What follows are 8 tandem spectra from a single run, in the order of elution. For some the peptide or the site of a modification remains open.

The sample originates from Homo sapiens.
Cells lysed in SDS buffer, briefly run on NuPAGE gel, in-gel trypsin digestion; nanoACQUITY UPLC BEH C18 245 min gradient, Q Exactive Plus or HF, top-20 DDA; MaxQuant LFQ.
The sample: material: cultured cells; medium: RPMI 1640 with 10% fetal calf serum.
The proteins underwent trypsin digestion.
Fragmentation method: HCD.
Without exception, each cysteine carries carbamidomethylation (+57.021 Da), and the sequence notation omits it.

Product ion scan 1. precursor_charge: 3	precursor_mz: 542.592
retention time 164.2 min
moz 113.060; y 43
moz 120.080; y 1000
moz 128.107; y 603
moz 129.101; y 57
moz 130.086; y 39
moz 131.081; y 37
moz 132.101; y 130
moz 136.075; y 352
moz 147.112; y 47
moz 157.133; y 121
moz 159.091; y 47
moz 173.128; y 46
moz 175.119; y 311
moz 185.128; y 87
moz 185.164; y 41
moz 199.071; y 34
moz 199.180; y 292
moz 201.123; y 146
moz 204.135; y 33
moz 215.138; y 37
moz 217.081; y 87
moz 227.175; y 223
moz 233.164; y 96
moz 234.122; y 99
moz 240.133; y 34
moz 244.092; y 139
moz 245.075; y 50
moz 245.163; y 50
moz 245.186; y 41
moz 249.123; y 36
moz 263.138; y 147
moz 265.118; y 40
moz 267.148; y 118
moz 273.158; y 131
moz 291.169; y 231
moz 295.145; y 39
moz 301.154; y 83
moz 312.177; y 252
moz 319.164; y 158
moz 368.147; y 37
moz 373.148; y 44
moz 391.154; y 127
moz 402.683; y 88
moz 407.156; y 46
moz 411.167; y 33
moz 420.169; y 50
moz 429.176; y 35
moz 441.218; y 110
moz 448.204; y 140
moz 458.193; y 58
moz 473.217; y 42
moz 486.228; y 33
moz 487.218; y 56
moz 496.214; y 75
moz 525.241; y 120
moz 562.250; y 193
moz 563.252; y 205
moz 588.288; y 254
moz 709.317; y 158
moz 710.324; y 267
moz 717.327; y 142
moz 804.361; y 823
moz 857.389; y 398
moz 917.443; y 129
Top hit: [Acetyl]-LYENFISEFEHR (confidence 99%)
Order not shown by the fragments: L1-Y2
Assigned peaks:
ion	m/z
y1	175.119
y2	312.177
y3	441.218
y4	588.288
y5	717.327
y6	804.361
y6(2+)	402.683
y7	917.443
b2	319.164
b3	448.204
b4	562.250
b5	709.317
b2-H2O	301.154
a1	128.107
a2	291.169
IS-CO internal	173.128
SE-H2O internal	199.071
IS internal	201.123
SE internal	217.081
EN internal	244.092
YEN internal	407.156
immonium F	120.080
immonium Y	136.075

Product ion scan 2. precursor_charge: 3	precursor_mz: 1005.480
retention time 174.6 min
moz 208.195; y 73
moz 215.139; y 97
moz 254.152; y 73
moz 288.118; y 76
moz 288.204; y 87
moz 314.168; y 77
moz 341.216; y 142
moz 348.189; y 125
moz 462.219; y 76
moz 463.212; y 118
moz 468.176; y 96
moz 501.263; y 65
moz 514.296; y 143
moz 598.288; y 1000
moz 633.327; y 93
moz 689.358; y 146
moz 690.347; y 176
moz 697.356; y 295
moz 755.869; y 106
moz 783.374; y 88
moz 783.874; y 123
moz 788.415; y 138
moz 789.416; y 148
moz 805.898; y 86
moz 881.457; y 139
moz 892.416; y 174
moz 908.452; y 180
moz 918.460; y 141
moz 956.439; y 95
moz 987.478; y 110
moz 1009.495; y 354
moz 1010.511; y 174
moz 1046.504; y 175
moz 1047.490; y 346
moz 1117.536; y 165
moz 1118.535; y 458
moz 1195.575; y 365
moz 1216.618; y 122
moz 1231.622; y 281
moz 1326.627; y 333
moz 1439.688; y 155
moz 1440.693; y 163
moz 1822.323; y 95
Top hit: PVAHIDQFTADMLGSAELAEEVNLN[Deamidated]GSGK (confidence 98%)
Order not shown by the fragments: P1-D6, Q7-F8, A10-D11, G14-E17, N23-L24, G26-K29
Assigned peaks:
ion	m/z
y4	348.189
y5	463.212
y7	690.347
y8	789.416
y9	918.460
y10	1047.490
y11	1118.535
y12	1231.622
b6	633.327
b8	908.452
b9	1009.495
b11	1195.575
b11(2+)	598.288
b12	1326.627
b13	1439.688
b17(2+)	892.416
b15-H2O(2+)	783.374
b15-NH3(2+)	783.874
TAD internal	288.118
AEL internal	314.168
b13 iso1	1440.693

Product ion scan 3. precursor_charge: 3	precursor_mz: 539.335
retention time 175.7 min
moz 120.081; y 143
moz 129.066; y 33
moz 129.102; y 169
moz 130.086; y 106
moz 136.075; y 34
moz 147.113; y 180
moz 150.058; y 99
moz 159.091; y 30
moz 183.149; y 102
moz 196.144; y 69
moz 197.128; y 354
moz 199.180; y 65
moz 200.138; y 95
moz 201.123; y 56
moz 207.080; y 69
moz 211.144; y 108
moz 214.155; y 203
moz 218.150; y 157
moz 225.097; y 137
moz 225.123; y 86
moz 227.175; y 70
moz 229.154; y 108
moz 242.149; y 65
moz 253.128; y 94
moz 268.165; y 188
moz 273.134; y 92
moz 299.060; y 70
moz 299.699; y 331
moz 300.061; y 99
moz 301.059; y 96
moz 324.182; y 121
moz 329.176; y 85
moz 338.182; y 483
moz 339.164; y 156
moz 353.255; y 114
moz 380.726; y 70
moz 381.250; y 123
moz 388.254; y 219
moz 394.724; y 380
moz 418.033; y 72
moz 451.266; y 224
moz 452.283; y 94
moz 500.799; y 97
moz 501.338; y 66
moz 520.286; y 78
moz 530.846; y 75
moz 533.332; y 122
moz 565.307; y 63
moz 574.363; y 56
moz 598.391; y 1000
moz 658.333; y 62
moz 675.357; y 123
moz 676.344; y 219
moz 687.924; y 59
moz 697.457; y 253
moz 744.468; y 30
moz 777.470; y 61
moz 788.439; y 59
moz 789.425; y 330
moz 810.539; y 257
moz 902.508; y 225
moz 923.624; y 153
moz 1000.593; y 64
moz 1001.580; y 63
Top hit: QLNISHLLVPLGLAK (confidence 99%)
Order not shown by the fragments: N3-I4, G12-L13
Assigned peaks:
ion	m/z
y1	147.113
y2	218.150
y4	388.254
y5	501.338
y6	598.391
y6(2+)	299.699
y7	697.457
y8	810.539
y9	923.624
y10(2+)	530.846
y11(2+)	574.363
y13(2+)	687.924
y14(2+)	744.468
b2	242.149
y1-H2O	129.102
y1-NH3	130.086
y2-H2O	200.138
y2-NH3	201.123
b2-NH3	225.123
b3-H2O	338.182
b3-NH3	339.164
b4-H2O	451.266
b6-H2O	675.357
b6-NH3	676.344
b7-H2O	788.439
b7-NH3	789.425
b7-H2O(2+)	394.724
b8-NH3	902.508
b9-H2O	1000.593
b9-NH3	1001.580
b9-H2O(2+)	500.799
a2	214.155
prec-H2O(3+)	533.332
PL-CO internal	183.149
VP internal	197.128
LL-CO internal	199.180
PL internal	211.144
SH internal	225.097
LL internal	227.175
PLG internal	268.165
PLGL internal	381.250
PLGLA internal	452.283

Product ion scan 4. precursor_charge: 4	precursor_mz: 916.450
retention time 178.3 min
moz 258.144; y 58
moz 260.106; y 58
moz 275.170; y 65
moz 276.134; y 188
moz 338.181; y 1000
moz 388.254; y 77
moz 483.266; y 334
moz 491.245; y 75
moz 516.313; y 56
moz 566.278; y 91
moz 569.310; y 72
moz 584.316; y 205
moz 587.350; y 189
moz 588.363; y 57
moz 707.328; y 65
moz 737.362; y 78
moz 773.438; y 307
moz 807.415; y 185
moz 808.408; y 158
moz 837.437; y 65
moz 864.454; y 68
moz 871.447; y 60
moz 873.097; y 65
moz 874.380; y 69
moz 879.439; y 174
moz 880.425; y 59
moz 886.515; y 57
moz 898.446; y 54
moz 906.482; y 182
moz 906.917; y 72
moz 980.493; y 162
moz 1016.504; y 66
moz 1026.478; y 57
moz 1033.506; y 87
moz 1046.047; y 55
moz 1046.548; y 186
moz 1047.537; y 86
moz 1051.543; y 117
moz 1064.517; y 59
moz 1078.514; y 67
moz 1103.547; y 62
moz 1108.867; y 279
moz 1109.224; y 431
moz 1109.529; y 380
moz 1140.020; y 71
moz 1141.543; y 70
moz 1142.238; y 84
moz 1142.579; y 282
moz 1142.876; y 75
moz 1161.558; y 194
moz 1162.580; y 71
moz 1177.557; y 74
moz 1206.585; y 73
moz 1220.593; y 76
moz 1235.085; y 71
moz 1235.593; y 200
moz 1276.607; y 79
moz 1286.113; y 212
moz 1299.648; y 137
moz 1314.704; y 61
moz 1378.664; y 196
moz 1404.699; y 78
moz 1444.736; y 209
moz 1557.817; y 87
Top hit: THVPMLQVWTADKPHPQ[Deamidated]EEYLDCLWAQIQK (confidence 95%)
Order not shown by the fragments: T1-H2, P4-M5, L6-Q7, A11-D12, P14-H15, P16-L21, Q29-K30
Assigned peaks:
ion	m/z
y2	275.170
y3	388.254
y4	516.313
y5	587.350
y6	773.438
y7	886.515
y8	1046.548
y9	1161.558
y17(2+)	1078.514
y18(2+)	1142.579
y20(2+)	1235.593
y21(2+)	1286.113
y27(3+)	1109.224
y28(3+)	1142.238
b3	338.181
b5	566.278
b7	807.415
b8	906.482
b15(2+)	871.447
b22(3+)	873.097
y2-NH3	258.144
PMLQV internal	569.310

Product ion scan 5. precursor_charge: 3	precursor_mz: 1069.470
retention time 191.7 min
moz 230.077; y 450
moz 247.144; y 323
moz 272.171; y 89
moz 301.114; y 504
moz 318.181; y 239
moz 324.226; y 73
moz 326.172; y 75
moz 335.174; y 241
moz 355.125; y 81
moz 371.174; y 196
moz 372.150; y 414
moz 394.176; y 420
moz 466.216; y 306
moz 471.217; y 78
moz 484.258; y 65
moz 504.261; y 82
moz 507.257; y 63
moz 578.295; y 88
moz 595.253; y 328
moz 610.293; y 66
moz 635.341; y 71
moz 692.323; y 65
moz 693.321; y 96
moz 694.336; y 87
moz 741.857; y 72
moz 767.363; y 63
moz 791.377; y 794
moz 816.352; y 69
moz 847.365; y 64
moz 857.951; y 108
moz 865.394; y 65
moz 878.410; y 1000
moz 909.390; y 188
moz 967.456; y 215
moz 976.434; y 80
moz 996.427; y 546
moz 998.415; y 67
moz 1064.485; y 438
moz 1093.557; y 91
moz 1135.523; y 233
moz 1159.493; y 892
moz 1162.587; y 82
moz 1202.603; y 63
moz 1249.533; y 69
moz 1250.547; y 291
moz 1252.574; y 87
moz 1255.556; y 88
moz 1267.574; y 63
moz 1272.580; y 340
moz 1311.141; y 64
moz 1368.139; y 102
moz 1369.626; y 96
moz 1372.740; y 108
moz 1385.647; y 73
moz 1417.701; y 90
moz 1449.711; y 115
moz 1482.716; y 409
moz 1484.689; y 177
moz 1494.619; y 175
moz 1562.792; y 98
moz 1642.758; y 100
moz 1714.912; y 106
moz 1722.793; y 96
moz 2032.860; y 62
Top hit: VFAWGMGTNYQLGTGQDEDAWSPVEMMGK with an M+1 precursor (confidence 40%); or VFAWGMGTNYQLGTGQ[Deamidated]DEDAWSPVEMMGK (confidence 25%); or VFAWGMGTN[Deamidated]YQLGTGQDEDAWSPVEMMGK (confidence 15%); or VFAWGMGTNYQ[Deamidated]LGTGQDEDAWSPVEMMGK (confidence 10%)
Assigned peaks for the leading candidate:
ion	m/z
y3	335.174
y4	466.216
y5	595.253
y7	791.377
y8	878.410
y9	1064.485
y10	1135.523
y11	1250.547
y13	1494.619
b2	247.144
b3	318.181
b4	504.261
b6	692.323
b11	1255.556
GQD internal	301.114
PVE internal	326.172
b6 iso1	693.321

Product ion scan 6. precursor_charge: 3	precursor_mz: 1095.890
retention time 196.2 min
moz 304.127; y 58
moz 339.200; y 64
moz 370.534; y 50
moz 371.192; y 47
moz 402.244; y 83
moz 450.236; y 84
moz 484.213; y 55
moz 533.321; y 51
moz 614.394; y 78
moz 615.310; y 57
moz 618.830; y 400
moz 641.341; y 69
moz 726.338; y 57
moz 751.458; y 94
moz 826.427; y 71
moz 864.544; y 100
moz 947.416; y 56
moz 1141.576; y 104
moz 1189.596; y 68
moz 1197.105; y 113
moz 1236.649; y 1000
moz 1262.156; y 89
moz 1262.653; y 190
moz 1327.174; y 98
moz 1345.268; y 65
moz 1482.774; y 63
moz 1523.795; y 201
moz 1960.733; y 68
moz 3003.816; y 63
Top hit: FSSPTLELQ[Deamidated]GEFSPLQSSLPCDIHLVNLR (confidence 70%); or FSSPTLELQGEFSPLQSSLPCDIHLVNLR with an M+1 precursor (confidence 15%)
The 1 Da shift has two readings: isotope or deamidation.
Assigned peaks for the leading candidate:
ion	m/z
y3	402.244
y5	614.394
y6	751.458
y7	864.544
y10	1236.649
y10(2+)	618.830
y13	1523.795
y14(2+)	826.427
y20(2+)	1141.576
y22(2+)	1262.653
y23(2+)	1327.174
y26(2+)	1482.774
y21-H2O(2+)	1197.105
b3-H2O	304.127
b6-H2O	615.310
PLQ internal	339.200

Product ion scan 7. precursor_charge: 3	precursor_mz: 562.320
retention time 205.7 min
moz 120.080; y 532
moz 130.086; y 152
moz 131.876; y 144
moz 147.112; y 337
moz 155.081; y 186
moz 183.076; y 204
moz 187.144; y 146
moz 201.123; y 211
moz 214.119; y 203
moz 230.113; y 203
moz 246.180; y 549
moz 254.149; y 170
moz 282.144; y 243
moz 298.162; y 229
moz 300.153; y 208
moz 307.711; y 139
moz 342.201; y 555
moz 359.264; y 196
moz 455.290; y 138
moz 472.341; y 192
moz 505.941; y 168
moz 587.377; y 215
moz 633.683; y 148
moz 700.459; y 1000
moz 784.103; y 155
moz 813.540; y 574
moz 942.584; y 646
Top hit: EAVVNTQELLDLLVK with an M+1 precursor (confidence 45%); or EAVVN[Deamidated]TQELLDLLVK (confidence 40%)
The 1 Da shift has two readings: isotope or deamidation.
Assigned peaks for the leading candidate:
ion	m/z
y1	147.112
y2	246.180
y3	359.264
y5	587.377
y6	700.459
y7	813.540
y8	942.584
b3	300.153
y1-NH3	130.086
b2-H2O	183.076
b3-H2O	282.144
VN internal	214.119
TQ internal	230.113
LLD internal	342.201

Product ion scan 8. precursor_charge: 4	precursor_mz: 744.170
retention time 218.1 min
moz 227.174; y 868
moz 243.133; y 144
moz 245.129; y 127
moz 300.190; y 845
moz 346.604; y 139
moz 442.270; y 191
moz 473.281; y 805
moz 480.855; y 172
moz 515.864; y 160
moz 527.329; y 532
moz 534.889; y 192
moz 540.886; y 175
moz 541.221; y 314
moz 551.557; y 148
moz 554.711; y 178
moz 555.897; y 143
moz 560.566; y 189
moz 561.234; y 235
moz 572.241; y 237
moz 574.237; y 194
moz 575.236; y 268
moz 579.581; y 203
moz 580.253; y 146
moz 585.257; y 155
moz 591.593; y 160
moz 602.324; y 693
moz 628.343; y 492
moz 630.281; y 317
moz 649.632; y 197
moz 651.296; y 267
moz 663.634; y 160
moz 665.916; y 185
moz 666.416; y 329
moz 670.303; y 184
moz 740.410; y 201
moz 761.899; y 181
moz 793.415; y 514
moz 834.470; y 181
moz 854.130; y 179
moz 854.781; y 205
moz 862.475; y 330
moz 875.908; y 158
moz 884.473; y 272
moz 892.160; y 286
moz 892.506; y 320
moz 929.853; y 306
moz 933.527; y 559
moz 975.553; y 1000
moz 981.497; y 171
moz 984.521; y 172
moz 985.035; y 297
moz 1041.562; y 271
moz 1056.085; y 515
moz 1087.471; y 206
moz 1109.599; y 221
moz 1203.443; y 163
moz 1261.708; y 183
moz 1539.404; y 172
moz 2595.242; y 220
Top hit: SVLLITQHLSLVEQADHILFLEGGAIR with an M+1 precursor (confidence 90%)
Order not shown by the fragments: S1-L3, I5-Q7, H8-L9, S10-L11, V12-I18, F20-L21, G23-R27
Assigned peaks:
ion	m/z
y5	473.281
y6	602.324
y8	862.475
y9	975.553
y16(2+)	884.473
y18(2+)	984.521
y20(2+)	1109.599
y23(3+)	854.130
b3	300.190
b19(2+)	1056.085
y14-NH3(2+)	761.899